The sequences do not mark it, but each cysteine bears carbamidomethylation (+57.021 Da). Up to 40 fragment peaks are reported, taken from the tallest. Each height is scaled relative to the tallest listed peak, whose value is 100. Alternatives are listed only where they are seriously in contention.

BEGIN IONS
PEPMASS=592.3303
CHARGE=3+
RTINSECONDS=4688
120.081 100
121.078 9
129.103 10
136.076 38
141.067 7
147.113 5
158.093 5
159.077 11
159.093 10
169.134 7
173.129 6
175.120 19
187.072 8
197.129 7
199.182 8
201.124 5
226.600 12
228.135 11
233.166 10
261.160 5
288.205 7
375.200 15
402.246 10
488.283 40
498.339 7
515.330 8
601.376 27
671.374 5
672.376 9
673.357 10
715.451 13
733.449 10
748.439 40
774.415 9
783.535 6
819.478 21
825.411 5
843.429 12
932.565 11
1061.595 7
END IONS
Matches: {"LNASQSLELAFIIAER": 0.99}
Modified residues: none
Monoisotopic mass: 1773.9625 Da
Intensity explained: 65%
Backbone bonds with an ion: 9 of 15
Measured neutral mass: 1773.969 Da
Residues whose order the peaks leave open: L1-N2, A3-L7, A14-E15
Peak annotations: 120.08 -> imm. F | 141.07 -> internal AS-H2O | 158.09 -> y1-NH3 | 159.08 -> internal AS | 173.13 -> internal SL-CO | 175.12 -> y1 | 201.12 -> internal SL | 228.14 -> b2 | 233.17 -> internal FI-CO | 261.16 -> internal FI | 375.20 -> y3 | 488.28 -> y4 | 601.38 -> y5 | 748.44 -> y6 | 774.42 -> y14²⁺ | 819.48 -> y7 | 825.41 -> b8-H2O | 843.43 -> b8 | 932.57 -> y8 | 1061.60 -> y9

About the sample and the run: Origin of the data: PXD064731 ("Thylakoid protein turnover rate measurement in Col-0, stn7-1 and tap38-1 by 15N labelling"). The sample analysed here came from Arabidopsis thaliana. The sample: strain: Col-0; genotype: wild type; treatment: 15N metabolic labelling. Proteins were cut into peptides with trypsin. Note that the data were acquired on Orbitrap Exploris 240 with HCD fragmentation.